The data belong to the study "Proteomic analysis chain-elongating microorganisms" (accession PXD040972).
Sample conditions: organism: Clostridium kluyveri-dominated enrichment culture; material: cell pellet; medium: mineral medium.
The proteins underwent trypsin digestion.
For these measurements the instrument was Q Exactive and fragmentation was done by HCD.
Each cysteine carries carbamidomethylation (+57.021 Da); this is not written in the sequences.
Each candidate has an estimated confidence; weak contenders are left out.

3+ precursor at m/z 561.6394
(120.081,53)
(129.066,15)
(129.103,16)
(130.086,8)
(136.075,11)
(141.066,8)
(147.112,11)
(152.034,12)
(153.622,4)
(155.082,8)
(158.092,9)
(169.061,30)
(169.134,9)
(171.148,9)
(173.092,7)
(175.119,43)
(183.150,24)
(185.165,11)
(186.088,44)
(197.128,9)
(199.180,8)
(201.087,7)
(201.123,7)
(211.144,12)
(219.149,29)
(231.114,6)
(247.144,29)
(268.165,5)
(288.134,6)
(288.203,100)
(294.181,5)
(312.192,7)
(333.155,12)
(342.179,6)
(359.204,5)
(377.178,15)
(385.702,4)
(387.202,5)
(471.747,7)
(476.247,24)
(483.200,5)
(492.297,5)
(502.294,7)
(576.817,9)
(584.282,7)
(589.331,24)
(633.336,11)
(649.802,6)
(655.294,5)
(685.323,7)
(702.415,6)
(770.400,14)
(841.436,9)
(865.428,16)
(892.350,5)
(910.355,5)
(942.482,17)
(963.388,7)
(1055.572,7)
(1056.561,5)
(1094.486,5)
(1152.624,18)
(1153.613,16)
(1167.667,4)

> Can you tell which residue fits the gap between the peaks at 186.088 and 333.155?
The residue matching the gap of 147.067 is phenylalanine (F), residue mass 147.068.

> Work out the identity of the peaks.
175.119: y(1)+ +R; 288.203: y(2)+ +I; 502.294: y(4)+ +VD; 633.336: y(5)+ +M; 770.400: y(6)+ +H; 385.702: y(6)++; 841.436: y(7)+ +A; 942.482: y(8)+ +T; 471.747: y(8)++; 1055.572: y(9)+ +I; 1152.624: y(10)+ +P; 576.817: y(10)++; 186.088: b(2)+ +GQ; 333.155: b(3)+ +F; 169.061: b(2)-NH3+; 158.092: a(2)+; 155.082: int(TA-H2O); 169.134: int(VP-CO); 173.092: int(TA); 183.150: int(PI-CO); 197.128: int(VP); 211.144: int(PI); 219.149: int(FV-CO); 231.114: int(MV); 247.144: int(FV); 294.181: int(PIT-H2O); 312.192: int(PIT); 483.200: int(HMVD); 120.081: imm F

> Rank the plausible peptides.
GQFVVPITAHMVDIR (confidence 0.99)

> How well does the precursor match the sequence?
Taking 561.6397 as the calculated m/z, the error equals -0.6 ppm.